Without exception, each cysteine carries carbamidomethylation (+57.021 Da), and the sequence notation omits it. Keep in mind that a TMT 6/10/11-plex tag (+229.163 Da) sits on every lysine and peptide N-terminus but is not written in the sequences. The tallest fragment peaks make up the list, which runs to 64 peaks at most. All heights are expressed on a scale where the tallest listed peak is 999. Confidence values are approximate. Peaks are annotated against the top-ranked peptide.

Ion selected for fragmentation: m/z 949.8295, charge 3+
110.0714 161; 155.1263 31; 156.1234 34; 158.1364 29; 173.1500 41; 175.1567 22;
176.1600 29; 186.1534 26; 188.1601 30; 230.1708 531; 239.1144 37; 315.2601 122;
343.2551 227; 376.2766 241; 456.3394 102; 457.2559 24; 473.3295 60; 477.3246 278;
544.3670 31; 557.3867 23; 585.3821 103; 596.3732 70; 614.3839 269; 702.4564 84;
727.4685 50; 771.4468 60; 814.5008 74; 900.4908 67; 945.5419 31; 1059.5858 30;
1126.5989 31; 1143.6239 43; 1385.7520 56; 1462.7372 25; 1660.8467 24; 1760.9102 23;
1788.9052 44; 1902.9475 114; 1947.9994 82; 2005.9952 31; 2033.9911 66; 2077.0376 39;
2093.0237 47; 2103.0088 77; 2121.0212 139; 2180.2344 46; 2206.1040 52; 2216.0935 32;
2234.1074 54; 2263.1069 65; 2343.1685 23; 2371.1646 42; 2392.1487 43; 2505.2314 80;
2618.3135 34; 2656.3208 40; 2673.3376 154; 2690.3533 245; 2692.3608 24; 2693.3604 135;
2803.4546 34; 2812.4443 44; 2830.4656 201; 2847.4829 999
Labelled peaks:
376.2766,y1
477.3246,y2
614.3839,y3
727.4685,y4
814.5008,y5
945.5419,y6
1059.5858,y7
1462.7372,y11
1947.9994,y15
2077.0376,y16
2206.1040,y17
2263.1069,y18
2392.1487,y19
2505.2314,y20
343.2551,b1
456.3394,b2
585.3821,b3
771.4468,b5
900.4908,b6
1143.6239,b8
1385.7520,b10
1660.8467,b13
1788.9052,b14
1902.9475,b15
2033.9911,b16
2121.0212,b17
2234.1074,b18
2371.1646,b19
596.3732,y3-H2O
1126.5989,b8-NH3
2103.0088,b17-H2O
2216.0935,b18-H2O
315.2601,a1
557.3867,a3
1760.9102,a14
2005.9952,a16
2093.0237,a17
2343.1685,a19
2847.4829,p
239.1144,internal-HT
110.0714,Imm-H
230.1708,whole tag
Candidate: LLEGEESRLESGMQNMSIHTK
ID confidence: 99%
Mods: only the fixed ones
Chemical formula: C114[13C]8H205N31[15N]2O40S2
Precursor mass error: -0.2 ppm
Share of listed intensity explained: 77%
Precursor neutral mass: 2846.467 Da

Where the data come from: The sample was obtained from Homo sapiens. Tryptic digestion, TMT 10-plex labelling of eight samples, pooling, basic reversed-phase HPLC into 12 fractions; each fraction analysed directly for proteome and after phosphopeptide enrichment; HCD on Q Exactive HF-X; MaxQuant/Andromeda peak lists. Enzymatic digestion was performed using trypsin. Acquisition instrument: Q Exactive HF-X. Note that fragments of known charge are reported as if singly charged.